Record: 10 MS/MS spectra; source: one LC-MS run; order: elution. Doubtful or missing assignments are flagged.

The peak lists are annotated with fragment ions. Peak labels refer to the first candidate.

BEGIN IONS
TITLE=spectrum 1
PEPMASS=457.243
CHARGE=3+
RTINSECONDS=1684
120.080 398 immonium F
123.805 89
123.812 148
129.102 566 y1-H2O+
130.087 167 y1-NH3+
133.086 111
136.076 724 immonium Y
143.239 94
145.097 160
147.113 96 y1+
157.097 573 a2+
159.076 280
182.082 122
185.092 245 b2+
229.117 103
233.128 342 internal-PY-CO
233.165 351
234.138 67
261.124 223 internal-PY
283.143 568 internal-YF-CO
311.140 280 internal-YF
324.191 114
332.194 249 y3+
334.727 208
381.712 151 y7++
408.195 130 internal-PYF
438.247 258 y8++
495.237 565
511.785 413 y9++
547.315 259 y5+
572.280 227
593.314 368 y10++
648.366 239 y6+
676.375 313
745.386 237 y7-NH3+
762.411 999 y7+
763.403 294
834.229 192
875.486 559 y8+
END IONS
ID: SPYFINTSKGQK
Posterior probability: 99%
Competing matches: none
Share of listed intensity explained: 70%
Protein's organism: Homo sapiens

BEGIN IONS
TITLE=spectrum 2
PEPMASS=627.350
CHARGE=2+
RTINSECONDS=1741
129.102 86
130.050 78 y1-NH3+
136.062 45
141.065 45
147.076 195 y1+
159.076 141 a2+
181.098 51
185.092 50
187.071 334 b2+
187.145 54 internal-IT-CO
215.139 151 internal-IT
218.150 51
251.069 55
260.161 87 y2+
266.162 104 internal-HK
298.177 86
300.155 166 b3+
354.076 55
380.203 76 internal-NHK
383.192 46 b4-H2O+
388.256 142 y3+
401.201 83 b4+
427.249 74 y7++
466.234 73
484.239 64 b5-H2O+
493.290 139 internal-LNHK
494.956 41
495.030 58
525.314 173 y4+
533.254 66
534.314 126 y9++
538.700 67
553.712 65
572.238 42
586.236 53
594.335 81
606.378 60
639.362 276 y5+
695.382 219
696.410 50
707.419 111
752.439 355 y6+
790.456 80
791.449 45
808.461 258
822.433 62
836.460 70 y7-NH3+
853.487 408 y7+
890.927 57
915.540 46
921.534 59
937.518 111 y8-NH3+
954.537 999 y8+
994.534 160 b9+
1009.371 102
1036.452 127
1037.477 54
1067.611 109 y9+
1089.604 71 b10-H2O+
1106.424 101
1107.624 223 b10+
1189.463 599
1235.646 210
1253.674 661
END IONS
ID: GEITTLNHKLQ
Posterior probability: 99%
Competing matches: none
Share of listed intensity explained: 56%
Protein's organism: Homo sapiens

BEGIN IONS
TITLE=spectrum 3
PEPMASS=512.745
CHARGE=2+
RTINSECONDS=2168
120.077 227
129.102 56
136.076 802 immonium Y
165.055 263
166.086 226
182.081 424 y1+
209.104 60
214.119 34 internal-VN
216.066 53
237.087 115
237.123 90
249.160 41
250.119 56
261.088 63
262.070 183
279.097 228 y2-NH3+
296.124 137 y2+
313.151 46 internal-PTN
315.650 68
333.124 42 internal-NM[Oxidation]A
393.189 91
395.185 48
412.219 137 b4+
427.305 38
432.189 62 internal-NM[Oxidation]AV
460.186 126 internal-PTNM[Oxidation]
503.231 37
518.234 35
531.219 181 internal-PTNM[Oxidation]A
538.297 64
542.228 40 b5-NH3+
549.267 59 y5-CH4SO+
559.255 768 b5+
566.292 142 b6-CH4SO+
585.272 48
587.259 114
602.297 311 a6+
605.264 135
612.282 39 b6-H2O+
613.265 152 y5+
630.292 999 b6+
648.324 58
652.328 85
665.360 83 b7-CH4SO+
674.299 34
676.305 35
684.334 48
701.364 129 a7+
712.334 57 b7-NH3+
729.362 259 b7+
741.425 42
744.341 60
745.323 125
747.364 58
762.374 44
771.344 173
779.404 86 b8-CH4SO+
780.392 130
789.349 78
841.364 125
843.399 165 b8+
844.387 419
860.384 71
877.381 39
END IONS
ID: VPTNM[Oxidation]AVNY
Posterior probability: 98%
Competing matches: none
Share of listed intensity explained: 60%
Protein's organism: Homo sapiens

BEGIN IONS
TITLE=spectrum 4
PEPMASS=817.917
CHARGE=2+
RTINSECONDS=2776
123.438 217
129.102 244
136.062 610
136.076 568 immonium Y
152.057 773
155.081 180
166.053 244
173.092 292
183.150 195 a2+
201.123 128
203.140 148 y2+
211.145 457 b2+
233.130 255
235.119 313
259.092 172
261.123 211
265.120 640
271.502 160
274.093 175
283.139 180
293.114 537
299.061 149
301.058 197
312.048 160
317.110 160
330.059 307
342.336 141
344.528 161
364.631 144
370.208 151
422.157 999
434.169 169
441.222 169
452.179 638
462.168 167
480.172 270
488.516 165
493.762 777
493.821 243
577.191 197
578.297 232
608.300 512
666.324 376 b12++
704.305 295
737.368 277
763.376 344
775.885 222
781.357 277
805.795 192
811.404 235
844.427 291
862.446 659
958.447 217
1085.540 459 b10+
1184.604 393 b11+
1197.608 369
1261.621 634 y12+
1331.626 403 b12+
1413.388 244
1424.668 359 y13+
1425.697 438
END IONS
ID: IPYPGRTNADVM[Oxidation]TAL
Posterior probability: 90%
Competing matches: none
Share of listed intensity explained: 20%
Protein's organism: Homo sapiens

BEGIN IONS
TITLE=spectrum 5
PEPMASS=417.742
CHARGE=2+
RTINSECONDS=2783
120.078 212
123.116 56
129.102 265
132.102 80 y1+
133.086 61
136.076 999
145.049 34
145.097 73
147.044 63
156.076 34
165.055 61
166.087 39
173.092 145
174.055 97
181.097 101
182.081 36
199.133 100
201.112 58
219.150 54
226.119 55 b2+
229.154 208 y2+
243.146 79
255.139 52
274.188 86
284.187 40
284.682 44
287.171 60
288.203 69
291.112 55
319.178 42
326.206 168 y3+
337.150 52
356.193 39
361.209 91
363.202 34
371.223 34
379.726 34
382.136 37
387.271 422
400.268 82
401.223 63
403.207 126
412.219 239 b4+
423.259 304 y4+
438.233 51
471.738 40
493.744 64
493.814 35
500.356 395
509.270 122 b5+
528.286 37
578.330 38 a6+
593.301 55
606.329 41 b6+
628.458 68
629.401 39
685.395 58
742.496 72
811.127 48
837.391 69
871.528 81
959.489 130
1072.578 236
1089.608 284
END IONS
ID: PQSVPPPI
Posterior probability: 75%
Competing matches: TAAPAPPPL - 5%; none of these - 20%
More than one peptide fits the precursor and some of the fragments.

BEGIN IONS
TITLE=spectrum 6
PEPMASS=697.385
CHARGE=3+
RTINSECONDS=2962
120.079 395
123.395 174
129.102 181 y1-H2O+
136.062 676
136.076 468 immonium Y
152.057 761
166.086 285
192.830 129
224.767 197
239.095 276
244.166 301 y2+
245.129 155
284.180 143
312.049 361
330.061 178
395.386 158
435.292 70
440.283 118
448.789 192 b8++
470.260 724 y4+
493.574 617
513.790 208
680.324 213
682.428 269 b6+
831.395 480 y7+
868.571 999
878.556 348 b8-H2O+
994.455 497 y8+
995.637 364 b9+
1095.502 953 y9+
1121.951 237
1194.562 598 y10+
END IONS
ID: LRKGINTLVTYDM[Oxidation]VPEPK
Posterior probability: 90%
Competing matches: none
Share of listed intensity explained: 46%
Protein's organism: Homo sapiens

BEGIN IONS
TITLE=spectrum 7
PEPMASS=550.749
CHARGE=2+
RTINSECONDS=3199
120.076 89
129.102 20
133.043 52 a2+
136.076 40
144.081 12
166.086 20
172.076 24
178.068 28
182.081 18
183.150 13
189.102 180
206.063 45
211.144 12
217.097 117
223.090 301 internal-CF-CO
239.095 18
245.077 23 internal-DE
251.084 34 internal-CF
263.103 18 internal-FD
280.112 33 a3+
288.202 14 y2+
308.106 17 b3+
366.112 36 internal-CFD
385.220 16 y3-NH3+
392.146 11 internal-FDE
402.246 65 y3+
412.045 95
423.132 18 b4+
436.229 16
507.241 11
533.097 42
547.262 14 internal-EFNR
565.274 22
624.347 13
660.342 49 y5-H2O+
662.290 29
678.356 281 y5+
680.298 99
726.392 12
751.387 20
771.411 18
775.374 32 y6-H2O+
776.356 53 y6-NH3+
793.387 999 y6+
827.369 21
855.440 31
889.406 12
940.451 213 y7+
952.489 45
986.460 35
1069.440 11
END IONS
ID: GCFDEFNRI
Posterior probability: 45%
Competing matches: GCFDEFNRL - 45%
The I/L forms fit the peaks equally well.

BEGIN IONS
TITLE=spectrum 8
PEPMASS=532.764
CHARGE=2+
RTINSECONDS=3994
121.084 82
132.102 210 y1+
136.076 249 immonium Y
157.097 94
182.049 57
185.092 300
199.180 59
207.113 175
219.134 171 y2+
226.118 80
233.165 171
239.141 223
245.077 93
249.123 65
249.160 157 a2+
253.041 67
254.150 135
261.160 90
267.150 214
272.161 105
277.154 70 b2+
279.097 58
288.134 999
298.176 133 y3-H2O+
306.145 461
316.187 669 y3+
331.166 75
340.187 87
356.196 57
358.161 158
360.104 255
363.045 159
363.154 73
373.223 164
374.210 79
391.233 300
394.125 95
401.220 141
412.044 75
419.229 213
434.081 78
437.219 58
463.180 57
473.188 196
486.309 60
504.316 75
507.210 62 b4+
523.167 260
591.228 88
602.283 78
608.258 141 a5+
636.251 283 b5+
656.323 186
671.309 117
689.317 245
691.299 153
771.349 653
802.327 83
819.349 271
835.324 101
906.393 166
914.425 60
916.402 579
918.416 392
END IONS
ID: IYDDEIPSL
Posterior probability: 98%
Competing matches: none
Share of listed intensity explained: 19%
Protein's organism: Homo sapiens

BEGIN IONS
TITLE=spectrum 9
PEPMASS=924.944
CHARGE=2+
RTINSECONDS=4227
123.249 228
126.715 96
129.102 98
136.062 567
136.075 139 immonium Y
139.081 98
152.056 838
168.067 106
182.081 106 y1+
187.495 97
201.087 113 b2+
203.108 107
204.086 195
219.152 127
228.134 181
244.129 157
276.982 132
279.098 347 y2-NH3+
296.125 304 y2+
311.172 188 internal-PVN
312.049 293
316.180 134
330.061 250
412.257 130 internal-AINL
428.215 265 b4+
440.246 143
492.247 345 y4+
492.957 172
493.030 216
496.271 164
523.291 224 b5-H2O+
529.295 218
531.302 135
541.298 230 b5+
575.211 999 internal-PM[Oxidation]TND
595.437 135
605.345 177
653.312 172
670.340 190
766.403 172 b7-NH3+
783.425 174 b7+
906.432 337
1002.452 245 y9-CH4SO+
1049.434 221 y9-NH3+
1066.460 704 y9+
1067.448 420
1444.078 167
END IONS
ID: EAINLLEPM[Oxidation]TNDPVNY
Posterior probability: 85%
Competing matches: none of these - 15%
Share of listed intensity explained: 44%
Protein's organism: Homo sapiens

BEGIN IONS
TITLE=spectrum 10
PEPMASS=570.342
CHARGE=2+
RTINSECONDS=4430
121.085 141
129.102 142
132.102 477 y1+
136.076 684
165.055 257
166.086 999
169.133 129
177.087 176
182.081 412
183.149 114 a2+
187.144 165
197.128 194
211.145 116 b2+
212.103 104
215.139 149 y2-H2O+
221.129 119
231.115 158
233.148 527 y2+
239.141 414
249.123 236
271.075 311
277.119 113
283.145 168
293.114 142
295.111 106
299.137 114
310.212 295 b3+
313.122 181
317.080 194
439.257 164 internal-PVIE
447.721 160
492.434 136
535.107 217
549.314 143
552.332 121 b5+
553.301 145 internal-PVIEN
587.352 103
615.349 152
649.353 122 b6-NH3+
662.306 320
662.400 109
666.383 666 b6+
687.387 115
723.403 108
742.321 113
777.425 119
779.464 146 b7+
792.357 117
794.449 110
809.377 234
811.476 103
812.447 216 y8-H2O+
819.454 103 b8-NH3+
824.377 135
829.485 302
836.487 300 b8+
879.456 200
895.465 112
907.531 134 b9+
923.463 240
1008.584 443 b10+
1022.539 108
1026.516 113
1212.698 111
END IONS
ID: IPVIENLGATL
Posterior probability: 98%
Competing matches: none
Share of listed intensity explained: 31%
Protein's organism: Homo sapiens

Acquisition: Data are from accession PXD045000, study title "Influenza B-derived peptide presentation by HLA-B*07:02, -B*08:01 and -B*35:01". This sample is of Homo sapiens origin. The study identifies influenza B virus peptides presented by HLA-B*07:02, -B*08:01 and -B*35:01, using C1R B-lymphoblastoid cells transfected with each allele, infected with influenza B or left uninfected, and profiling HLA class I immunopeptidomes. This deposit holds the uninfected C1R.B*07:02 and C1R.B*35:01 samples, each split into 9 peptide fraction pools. Cryomilled cell lysis, HLA-I immunoaffinity purification with W6/32, acid elution, RP-HPLC fractionation pooled into 9 pools, iRT peptides spiked; DDA LC-MS/MS on Q Exactive Plus. The sample: strain: C1R.B*35:01; material: B-lymphoblastoid cells; genotype: transfected with HLA-B*35:01; treatment: uninfected; extract: HLA class I peptides immunopurified with W6/32 antibody; fraction: pool 3. Which protease was used? None; the peptides were measured undigested.